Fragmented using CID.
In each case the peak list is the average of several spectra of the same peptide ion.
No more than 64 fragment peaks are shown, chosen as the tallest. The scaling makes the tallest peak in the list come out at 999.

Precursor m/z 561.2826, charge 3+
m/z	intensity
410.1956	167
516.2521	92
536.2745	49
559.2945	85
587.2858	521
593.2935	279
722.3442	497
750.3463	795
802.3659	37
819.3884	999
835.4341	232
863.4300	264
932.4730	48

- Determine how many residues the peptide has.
  Residues: 14.

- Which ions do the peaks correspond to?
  [(410.1956, "y7^2"), (516.2521, "b4"), (536.2745, "y4"), (559.2945, "a5"), (587.2858, "b5"), (593.2935, "y5"), (722.3442, "y6"), (750.3463, "b6"), (802.3659, "y7-17"), (819.3884, "y7"), (835.4341, "a7"), (863.4300, "b7"), (932.4730, "y8")]

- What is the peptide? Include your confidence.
  RDPFAYLPEGFVDR
Match confidence: 99%

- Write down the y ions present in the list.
  y4, y5, y6, y7 and y8.

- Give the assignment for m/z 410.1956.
  m/z 410.1956 represents y7^2, namely the last 7 residues (PEGFVDR), charge 2+.

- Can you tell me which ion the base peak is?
  The annotation at m/z 819.3884 is y7, which stands for the last 7 residues (PEGFVDR), charge 1+.